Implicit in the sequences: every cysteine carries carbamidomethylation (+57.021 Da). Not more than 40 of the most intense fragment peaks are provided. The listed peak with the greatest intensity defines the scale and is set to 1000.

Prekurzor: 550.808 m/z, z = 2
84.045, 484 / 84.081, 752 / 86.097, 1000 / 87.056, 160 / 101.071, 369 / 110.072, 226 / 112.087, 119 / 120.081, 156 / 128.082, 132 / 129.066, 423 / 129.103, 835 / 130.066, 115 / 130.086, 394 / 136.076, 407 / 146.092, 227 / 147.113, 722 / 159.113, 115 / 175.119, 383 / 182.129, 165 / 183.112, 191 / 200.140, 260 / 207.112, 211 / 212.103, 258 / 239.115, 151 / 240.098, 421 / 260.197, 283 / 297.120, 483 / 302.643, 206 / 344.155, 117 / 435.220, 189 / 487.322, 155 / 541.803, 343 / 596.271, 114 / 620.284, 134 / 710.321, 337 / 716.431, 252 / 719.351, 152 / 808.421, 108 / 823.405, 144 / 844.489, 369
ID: QQGATQNLLK
Confidence: near certain, 99%
Chemical formula: C46H81N15O16
Monoisotopic mass: 1099.5986 Da
Share of listed intensity explained: 68%
Bonds covered: 5 of 9
From protein: orotate phosphoribosyltransferase (EmuJ_000392000, A0A068XWX7)
Neutral mass: 1099.601 Da
Peak labels:
mz,ion
84.045,imm(Q-NH3)
84.081,imm(K-NH3)
86.097,imm(L/I)
87.056,imm(N)
101.071,a1
129.066,GA internal
129.103,y1-H2O
130.086,y1-NH3
147.113,y1
239.115,b2-H2O
240.098,b2-NH3
260.197,y2
297.120,b3-NH3
344.155,TQN internal
487.322,y4
541.803,precursor-H2O 2+
710.321,b7-H2O
716.431,y6
823.405,b8-H2O
844.489,y8

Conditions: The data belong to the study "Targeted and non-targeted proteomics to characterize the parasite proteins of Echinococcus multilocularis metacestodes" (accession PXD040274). Sample origin: Echinococcus multilocularis. Recorded for this sample: material: metacestode vesicle tissue; method: nanoLC C18, Q Exactive, data-dependent label-free. Proteolysis: trypsin. Method used for fragmentation: HCD.